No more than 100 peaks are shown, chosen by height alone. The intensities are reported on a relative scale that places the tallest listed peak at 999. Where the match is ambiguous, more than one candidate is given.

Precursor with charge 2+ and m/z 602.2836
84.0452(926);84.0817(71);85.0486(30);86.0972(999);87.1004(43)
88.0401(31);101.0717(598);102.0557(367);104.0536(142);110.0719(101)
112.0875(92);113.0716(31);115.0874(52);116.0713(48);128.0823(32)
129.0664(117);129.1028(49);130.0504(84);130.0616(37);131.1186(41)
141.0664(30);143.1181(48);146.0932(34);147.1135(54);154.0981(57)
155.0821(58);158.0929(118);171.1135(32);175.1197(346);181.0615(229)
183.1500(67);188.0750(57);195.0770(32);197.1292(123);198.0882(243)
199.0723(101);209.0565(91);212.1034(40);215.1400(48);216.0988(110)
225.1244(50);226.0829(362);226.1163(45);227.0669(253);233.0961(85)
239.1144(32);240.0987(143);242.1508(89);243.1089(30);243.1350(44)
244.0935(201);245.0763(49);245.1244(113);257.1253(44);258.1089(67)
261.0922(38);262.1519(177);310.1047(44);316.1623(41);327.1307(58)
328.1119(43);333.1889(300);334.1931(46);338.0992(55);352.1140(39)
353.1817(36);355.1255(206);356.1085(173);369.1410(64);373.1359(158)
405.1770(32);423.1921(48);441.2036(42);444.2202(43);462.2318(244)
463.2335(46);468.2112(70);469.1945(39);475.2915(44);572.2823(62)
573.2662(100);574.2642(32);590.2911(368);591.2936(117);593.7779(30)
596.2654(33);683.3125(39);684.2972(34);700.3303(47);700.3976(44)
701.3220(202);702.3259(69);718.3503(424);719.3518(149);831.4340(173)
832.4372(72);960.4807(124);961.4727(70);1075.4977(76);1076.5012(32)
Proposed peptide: QDELQQEASR (99%)
PTMs: none | Molecular formula: C47H78N16O21 | Monoisotopic mass: 1202.5527 Da | Precursor mass error: -0.1 ppm | Bonds covered: 9 of 9 | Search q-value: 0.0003 | Order taken from the database: none
What each peak is: 175.1197 is y1; 262.1519 is y2; 333.1889 is y3; 462.2318 is y4; 590.2911 is y5; 718.3503 is y6; 831.4340 is y7; 960.4807 is y8; 1075.4977 is y9; 244.0935 is b2; 373.1359 is b3; 158.0929 is y1-NH3; 245.1244 is y2-NH3; 316.1623 is y3-NH3; 444.2202 is y4-H2O; 572.2823 is y5-H2O; 573.2662 is y5-NH3; 701.3220 is y6-NH3; 226.0829 is b2-H2O; 227.0669 is b2-NH3; 355.1255 is b3-H2O; 356.1085 is b3-NH3; 468.2112 is b4-H2O; 469.1945 is b4-NH3; 596.2654 is b5-H2O; 101.0717 is a1; 216.0988 is a2; 593.7779 is precursor-NH3++; 215.1400 is int. EL-CO; 225.1244 is int. EL-H2O; 240.0987 is int. QE-H2O; 242.1508 is int. LQ; 243.1350 is int. EL; 245.0763 is int. DE; 257.1253 is int. QQ; 258.1089 is int. QE; 84.0452 is imm(E-H2O); 86.0972 is imm(L/I); 88.0401 is imm(D); 102.0557 is imm(E); 112.0875 is imm(R-NH3); 85.0486 is imm(E-H2O) isotope; 87.1004 is imm(L/I) isotope; 334.1931 is y3 isotope; 463.2335 is y4 isotope; 574.2642 is y5-NH3 isotope; 591.2936 is y5 isotope; 702.3259 is y6-NH3 isotope; 719.3518 is y6 isotope; 832.4372 is y7 isotope; 1076.5012 is y9 isotope

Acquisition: Protease: trypsin. Fragmentation | HCD.